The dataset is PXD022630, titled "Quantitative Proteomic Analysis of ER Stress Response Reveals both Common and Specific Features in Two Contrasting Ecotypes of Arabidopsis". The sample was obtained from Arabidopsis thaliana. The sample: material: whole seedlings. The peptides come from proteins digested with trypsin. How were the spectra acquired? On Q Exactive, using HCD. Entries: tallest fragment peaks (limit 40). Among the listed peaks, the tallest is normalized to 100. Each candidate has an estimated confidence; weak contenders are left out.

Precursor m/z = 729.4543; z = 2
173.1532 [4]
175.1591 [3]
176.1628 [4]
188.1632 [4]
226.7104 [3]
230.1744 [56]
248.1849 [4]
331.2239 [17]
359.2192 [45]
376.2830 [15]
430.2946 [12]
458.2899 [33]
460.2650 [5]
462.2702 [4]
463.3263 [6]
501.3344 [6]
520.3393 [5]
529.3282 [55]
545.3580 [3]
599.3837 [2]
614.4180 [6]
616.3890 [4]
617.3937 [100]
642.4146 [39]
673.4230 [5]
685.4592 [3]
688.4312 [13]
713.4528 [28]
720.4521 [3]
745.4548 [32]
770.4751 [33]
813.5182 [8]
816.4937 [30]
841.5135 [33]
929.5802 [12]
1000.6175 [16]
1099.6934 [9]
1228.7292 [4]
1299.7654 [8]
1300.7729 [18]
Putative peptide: [TMT6plex]-EVALAGAPGSK[TMT6plex] (very strong)
Calculated monoisotopic mass: 1456.8655 Da | Error: +19.6 ppm | Explained intensity: 89% | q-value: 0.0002 | Observed mass: 1456.894 Da | Stretches of unproven order: G9-S10
Peak annotations: {"intact tag": 230.1744, "a1": 331.2239, "b1": 359.2192, "y1": 376.2830, "a2": 430.2946, "b2": 458.2899, "a3": 501.3344, "y3": 520.3393, "b3": 529.3282, "y4-H2O": 599.3837, "a4": 614.4180, "y4": 617.3937, "b4": 642.4146, "a5": 685.4592, "y5": 688.4312, "b5": 713.4528, "precursor-H2O++": 720.4521, "y6": 745.4548, "b6": 770.4751, "a7": 813.5182, "y7": 816.4937, "b7": 841.5135, "y8": 929.5802, "y9": 1000.6175, "y10": 1099.6934}